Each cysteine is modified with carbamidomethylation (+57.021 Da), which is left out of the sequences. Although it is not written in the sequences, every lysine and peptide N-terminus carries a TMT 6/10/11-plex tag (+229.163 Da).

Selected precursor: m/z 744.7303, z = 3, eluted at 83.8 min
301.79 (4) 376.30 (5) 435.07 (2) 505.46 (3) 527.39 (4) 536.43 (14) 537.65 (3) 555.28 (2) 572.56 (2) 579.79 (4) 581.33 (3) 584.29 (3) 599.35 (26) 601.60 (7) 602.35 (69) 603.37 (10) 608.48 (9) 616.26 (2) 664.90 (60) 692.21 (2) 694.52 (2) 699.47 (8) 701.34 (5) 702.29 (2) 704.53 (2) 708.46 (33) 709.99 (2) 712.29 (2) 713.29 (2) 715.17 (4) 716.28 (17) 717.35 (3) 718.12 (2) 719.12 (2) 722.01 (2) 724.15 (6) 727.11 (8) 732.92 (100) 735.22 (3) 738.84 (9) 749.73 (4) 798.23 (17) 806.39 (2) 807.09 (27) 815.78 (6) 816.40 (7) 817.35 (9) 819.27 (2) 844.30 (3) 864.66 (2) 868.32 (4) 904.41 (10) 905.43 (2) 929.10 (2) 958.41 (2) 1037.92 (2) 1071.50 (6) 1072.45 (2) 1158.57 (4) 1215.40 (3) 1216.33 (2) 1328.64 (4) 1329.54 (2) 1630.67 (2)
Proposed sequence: EQEVENLSGLSTNPEK 0.99
Calculated mass: 2231.1687 Da
Precursor error: +0.2 ppm
Share of listed intensity explained: 63%
Bond coverage: 11 of 15
Organism: Mus musculus
Cleavage: one end was not made by the enzyme
Peak labels: 301.79 -> y3(2+); 376.30 -> y1; 536.43 -> b7(2+); 579.79 -> b8(2+); 581.33 -> y9(2+); 584.29 -> y3-H2O; 599.35 -> b9-H2O(2+) or b3-NH3; 602.35 -> y3; 603.37 -> y3 iso1; 608.48 -> b9(2+); 616.26 -> b3; 664.90 -> b10(2+); 699.47 -> b11-H2O(2+); 708.46 -> b11(2+); 716.28 -> y4; 717.35 -> y4 iso1; 738.84 -> prec-H2O(3+); 807.09 -> b13-H2O(2+); 815.78 -> b13(2+); 817.35 -> y5; 844.30 -> b5; 904.41 -> y6; 905.43 -> y6 iso1; 958.41 -> b6; 1071.50 -> b7; 1072.45 -> b7 iso1; 1158.57 -> b8; 1328.64 -> b10; 1329.54 -> b10 iso1; 1630.67 -> b13

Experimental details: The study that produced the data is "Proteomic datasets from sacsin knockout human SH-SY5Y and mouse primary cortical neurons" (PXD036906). Species: Mus musculus. Proteins were proteolysed with trypsin. Fragmentation = CID. Expect fragment mass errors of up to 0.5 m/z.